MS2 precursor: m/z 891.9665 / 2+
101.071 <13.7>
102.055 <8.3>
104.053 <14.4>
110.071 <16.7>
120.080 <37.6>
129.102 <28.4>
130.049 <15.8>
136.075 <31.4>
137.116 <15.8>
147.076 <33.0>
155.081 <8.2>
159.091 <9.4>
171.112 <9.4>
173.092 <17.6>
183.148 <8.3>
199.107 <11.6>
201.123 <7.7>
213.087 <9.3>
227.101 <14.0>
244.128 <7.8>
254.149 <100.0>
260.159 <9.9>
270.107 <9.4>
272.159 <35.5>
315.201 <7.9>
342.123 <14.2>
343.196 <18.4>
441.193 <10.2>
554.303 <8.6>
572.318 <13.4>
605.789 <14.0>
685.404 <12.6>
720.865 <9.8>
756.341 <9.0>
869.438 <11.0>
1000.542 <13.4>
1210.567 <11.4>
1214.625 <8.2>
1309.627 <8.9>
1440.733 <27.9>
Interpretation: ATVAPEDVSEVIFGHVL - highly likely, 90%
Mods: none; Theoretical neutral mass: 1781.9200 Da; Mass error: -0.9 ppm; Explained intensity: 56%; Backbone bonds with an ion: 7 of 16; From protein: Acetyl-CoA acetyltransferase, cytosolic (ACAT2, Q9BWD1); Protein's organism: Homo sapiens; Order taken from the database: A1-T2, P5-E6, D7-V8, S9-V11, F13-L17
Fragment ions: 102.055 is Imm-E, 110.071 is Imm-H, 120.080 is Imm-F, 155.081 is b2-H2O, 171.112 is VA internal, 173.092 is b2, 199.107 is PE-CO internal, 201.123 is TV internal, 227.101 is PE internal, 254.149 is b3-H2O, 272.159 is b3, 315.201 is a4, 343.196 is b4, 572.318 is y5, 685.404 is y6, 720.865 is y13^2+, 1000.542 is y9, 1214.625 is y11, 1440.733 is y13

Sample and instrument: The sample material stems from Homo sapiens. The sample: material: cell lysate; method: SILAC, Q Exactive; silac pair: MCF-10A vs MCF-7. Peptides were fragmented with HCD.